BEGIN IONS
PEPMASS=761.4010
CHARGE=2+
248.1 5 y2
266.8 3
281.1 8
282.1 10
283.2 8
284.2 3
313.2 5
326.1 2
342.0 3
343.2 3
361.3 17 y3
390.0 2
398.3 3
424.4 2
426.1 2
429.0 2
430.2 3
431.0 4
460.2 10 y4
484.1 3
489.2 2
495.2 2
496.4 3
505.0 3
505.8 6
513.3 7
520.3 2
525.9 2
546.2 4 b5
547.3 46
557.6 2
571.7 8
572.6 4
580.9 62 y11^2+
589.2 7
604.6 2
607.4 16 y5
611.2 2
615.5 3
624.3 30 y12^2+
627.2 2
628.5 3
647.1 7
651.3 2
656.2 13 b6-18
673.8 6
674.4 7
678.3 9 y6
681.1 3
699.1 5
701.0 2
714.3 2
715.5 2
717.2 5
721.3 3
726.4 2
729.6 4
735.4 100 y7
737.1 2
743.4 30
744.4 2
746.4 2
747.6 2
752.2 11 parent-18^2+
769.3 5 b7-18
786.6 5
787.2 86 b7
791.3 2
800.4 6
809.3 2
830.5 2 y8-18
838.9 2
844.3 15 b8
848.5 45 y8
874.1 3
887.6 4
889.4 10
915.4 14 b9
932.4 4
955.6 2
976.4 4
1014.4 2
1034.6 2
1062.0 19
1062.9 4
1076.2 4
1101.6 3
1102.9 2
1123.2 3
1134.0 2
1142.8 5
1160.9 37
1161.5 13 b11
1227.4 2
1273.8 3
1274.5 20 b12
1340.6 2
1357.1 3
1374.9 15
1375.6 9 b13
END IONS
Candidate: (pyro)-QYSPSQIGAFVLTK
Confidence: 99%
Monoisotopic mass: 1520.7875 Da
Share of listed intensity explained: 54%
Bonds covered: 11 of 13
Precursor neutral mass: 1520.787 Da
Residues the ladder does not order: Q1-Y2, P4-S5

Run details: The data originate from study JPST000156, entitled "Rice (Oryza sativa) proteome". Material from Oryza sativa was analysed. Recorded for this sample: material: undifferentiated cultured cells; extract: tryptic digest; fraction: SCX fraction 2. Enzyme used for proteolysis: trypsin. Spectra from LTQ Orbitrap. Fragment tolerance: 0.5 m/z.